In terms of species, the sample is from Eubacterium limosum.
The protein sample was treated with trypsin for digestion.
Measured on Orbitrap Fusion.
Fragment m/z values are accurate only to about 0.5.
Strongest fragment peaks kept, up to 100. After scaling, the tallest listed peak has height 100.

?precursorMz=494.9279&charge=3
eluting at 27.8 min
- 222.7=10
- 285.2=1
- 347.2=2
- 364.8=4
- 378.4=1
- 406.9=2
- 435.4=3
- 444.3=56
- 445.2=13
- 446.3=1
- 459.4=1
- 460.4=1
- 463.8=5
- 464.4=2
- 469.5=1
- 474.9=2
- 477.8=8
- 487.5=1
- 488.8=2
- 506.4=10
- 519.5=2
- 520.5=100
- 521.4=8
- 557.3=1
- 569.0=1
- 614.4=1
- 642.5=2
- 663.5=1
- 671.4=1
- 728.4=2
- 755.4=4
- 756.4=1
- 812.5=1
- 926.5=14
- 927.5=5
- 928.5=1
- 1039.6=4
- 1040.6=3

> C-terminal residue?
That is arginine (R).

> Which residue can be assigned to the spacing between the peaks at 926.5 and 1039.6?
That is a gap of 113.1, so it matches leucine or isoleucine (L/I) (residue mass 113.1).

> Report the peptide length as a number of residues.
The peptide is 14 residues long.

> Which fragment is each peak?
{"y4": 444.3, "y4++": 222.7, "y7": 671.4, "y8": 728.4, "y8++": 364.8, "b6": 755.4, "b7++": 406.9, "b8++": 435.4, "b9": 926.5, "b9++": 463.8, "b10": 1039.6, "b10++": 520.5, "y4 isotope": 445.2, "b6 isotope": 756.4, "b9 isotope": 927.5, "b10 isotope": 1040.6}

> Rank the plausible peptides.
HLIYDIGGGIPGDR
Estimated confidence: 0.99

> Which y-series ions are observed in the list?
y4, y7 and y8.

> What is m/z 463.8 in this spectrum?
That's b9++ at m/z 463.8, in other words the first 9 residues (HLIYDIGGG), charge 2+.